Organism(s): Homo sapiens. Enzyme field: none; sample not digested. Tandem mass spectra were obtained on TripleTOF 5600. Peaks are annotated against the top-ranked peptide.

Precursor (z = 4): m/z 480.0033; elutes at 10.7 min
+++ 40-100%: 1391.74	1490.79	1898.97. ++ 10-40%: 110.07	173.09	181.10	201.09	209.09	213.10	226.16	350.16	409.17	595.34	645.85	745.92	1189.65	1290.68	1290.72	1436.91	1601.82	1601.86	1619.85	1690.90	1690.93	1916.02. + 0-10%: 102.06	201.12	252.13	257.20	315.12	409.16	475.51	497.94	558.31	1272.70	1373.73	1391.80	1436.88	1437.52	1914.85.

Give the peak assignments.
213.10 (y2 +HG), 350.16 (y3 +H), 1189.65 (y10), 595.34 (y10++), 1290.72 (y11 +T), 645.85 (y11++), 1391.74 (y12 +T), 1490.79 (y13 +V), 745.92 (y13++), 1619.85 (y14 +E), 1690.90 (y15 +A), 1272.70 (y11-H2O), 1373.73 (y12-H2O), 1601.86 (y14-H2O), 209.09 (b2-H2O), 409.17 (b4-H2O), 102.06 (a1), 475.51 (parent-H2O++++), 173.09 (AE-CO internal), 201.09 (AE internal), 201.12 (VT internal), 110.07 (H immonium)

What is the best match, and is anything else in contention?
EPAEVTTTVLVRRDHHG
Confidence in the match: 0.99

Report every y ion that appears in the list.
y2, y3, y10, y11, y12, y13, y14 and y15.

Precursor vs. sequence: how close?
-1.2 ppm, based on a calculated m/z of 480.0039.